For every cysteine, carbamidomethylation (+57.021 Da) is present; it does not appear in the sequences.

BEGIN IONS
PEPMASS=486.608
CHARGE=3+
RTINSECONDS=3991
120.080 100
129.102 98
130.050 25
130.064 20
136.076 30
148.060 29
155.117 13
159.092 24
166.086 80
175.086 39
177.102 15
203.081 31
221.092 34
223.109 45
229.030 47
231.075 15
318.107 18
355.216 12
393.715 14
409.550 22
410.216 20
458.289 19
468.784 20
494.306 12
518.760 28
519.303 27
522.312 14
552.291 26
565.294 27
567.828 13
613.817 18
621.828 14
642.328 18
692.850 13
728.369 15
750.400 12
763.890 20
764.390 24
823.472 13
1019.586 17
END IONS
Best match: KPRDLNVLTPTGF
Est. probability: 99%
Molecular formula: C66H108N18O19
Theoretical neutral mass: 1456.8038 Da
Backbone bonds with an ion: 6 of 12
Protein: Putative monooxygenase p33MONOX (KIAA1191, Q96A73)
Protein's organism: Homo sapiens
Observed mass: 1456.802 Da
Matched peaks: imm F = 120.080, y1 = 166.086, y2 = 223.109, b8²⁺ = 468.784, b9²⁺ = 519.303, b10²⁺ = 567.828, b7 = 823.472, b9-H2O = 1019.586

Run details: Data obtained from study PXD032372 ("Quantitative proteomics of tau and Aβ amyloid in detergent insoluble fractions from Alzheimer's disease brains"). Species sampled: Homo sapiens. Experimental condition: material: frontal cortex; clinical group: Alzheimer's disease. Enzyme used for proteolysis: Lys-N. The measurements used Orbitrap Eclipse as the mass spectrometer and HCD for fragmentation.